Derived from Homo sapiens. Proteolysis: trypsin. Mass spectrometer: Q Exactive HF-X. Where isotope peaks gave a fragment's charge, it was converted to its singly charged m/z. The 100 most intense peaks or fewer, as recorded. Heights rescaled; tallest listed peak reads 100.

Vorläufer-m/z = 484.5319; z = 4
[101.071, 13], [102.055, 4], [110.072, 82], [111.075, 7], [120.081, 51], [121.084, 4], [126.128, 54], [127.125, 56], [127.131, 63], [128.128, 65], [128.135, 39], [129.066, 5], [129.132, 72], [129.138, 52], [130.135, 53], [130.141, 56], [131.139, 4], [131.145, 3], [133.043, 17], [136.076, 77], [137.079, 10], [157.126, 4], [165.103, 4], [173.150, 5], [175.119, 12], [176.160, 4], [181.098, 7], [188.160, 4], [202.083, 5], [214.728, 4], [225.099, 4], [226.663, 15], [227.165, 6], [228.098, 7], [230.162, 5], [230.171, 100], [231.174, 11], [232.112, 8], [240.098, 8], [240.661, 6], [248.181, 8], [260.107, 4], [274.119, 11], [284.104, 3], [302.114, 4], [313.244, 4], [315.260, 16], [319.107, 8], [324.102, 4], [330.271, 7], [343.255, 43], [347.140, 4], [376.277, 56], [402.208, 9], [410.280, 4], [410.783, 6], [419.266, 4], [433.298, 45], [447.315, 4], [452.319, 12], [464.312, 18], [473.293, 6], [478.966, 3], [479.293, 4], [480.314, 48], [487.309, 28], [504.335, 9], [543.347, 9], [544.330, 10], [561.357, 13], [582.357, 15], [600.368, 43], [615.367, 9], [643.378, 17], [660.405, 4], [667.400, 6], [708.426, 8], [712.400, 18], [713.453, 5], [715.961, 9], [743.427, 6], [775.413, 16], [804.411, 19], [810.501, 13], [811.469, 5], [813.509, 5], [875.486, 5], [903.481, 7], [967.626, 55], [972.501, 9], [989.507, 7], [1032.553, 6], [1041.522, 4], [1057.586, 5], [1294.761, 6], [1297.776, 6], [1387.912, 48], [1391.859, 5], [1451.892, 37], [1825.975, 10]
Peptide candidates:
  K[TMT6plex]EQQSNIAVFQGK[TMT6plex] (prob. 95%)
Modified residues: a TMT 6/10/11-plex tag on K1 and a TMT 6/10/11-plex tag on K13
Chemical formula: C80[13C]8H145N21[15N]2O25
Monoisotopic mass: 1934.0991 Da
Protein match: Serum response factor-binding protein 1 (SRFBP1, Q8NEF9)
Residues: 411-423
Observed mass: 1934.098 Da
Residues the ladder does not order: K1-E2, S5-I7, A8-V9
Interpreted peaks: 101.071: Q immonium, 102.055: E immonium, 120.081: F immonium, 121.084: F immonium isotope, 126.128: tag reporter, 127.125: tag reporter, 127.131: tag reporter, 128.128: tag reporter, 128.135: tag reporter, 129.132: tag reporter, 129.138: tag reporter, 130.135: tag reporter, 130.141: tag reporter, 131.139: tag reporter, 131.145: tag reporter, 230.171: cleaved tag, 231.174: cleaved tag isotope, 330.271: a1, 376.277: y1, 433.298: y2, 487.309: b2, 543.347: y3-H2O, 544.330: y3-NH3, 561.357: y3, 615.367: b3, 708.426: y4, 743.427: b4, 1057.586: b7